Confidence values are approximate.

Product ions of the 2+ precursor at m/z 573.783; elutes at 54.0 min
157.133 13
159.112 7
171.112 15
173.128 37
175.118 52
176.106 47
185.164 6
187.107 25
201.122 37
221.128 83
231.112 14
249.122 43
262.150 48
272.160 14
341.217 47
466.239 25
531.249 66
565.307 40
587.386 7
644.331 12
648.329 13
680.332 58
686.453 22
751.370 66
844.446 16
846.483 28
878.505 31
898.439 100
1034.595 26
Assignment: FTFADVAGYR [0.99]
Modified residues: none
Bonds covered: 6 of 9
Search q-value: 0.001
Precursor neutral mass: 1145.551 Da
Residues the ladder does not order: F1-T2, A7-Y9
Identified fragments:
ion	m/z
y8	898.44
a2	221.13
y7	751.37
y6	680.33
y1	175.12
b2	249.12
y5	565.31
y4	466.24
internal-VA	171.11
b2-H2O	231.11

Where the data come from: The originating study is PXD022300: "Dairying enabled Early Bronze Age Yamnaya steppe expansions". Conditions of this sample: organism: Homo sapiens; material: dental calculus (ancient). enzyme=trypsin. MS/MS acquired on Q Exactive HF.